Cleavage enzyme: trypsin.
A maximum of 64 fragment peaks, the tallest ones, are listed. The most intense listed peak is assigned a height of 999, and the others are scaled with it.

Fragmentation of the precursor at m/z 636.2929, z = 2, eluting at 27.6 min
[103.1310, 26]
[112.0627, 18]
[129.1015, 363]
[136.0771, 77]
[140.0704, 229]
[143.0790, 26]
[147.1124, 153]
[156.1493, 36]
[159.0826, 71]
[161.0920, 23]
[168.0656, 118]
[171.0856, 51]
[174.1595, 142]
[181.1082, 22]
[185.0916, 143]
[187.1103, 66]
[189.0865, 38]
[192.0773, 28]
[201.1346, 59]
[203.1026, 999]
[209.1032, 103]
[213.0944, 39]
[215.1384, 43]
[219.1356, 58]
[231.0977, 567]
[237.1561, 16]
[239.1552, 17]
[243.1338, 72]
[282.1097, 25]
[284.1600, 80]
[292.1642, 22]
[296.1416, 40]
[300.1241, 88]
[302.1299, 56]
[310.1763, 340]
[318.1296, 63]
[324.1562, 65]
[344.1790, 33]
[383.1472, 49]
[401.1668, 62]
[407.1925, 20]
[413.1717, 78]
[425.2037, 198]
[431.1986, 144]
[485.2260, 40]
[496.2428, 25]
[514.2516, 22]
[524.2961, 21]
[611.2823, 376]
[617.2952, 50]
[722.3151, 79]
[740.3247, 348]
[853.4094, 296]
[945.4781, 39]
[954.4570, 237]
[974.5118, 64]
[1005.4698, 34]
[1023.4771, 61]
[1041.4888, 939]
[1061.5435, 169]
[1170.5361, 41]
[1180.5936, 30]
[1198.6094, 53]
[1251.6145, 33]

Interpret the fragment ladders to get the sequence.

Taking the precursor at m/z 636.2929 with its charge of 2+, we get a neutral mass of 1270.571 Da.

y ladder from the C-terminus, baseline water + proton = 19.018:
y1 147.1124: +128.0946 = K
y2 310.1763: +163.0639 = Y
y3 425.2037: +115.0274 = D
y4 611.2823: +186.0786 = W
y5 740.3247: +129.0424 = E
y6 853.4094: +113.0847 = L/I
y7 954.4570: +101.0476 = T
y8 1041.4888: +87.0318 = S
y9 1170.5361: +129.0473 = E
Interval from the last y ion to the full peptide (MH+): 101.04 = T

Here is the b series, read from the N-terminus and starting from a proton (1.007):
b2 231.0977: +230.0904 = a gap, perhaps E + T, or M + V
b3 318.1296: +87.0319 = S

Match = TESTLEWDYK, mass (calc.) = 1270.572 Da. The ladders do not distinguish L from I.

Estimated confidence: 0.99
Identified fragments: 129.1015 -> y1-H2O, 136.0771 -> imm Y, 147.1124 -> y1, 161.0920 -> internal-ST-CO, 189.0865 -> internal-ST, 203.1026 -> a2, 215.1384 -> internal-TL, 231.0977 -> b2, 243.1338 -> internal-LE, 292.1642 -> y2-H2O, 310.1763 -> y2, 318.1296 -> b3, 344.1790 -> internal-TLE, 401.1668 -> b4-H2O, 407.1925 -> y3-H2O, 425.2037 -> y3, 514.2516 -> b5-H2O, 611.2823 -> y4, 722.3151 -> y5-H2O, 740.3247 -> y5, 853.4094 -> y6, 954.4570 -> y7, 1023.4771 -> y8-H2O, 1041.4888 -> y8, 1170.5361 -> y9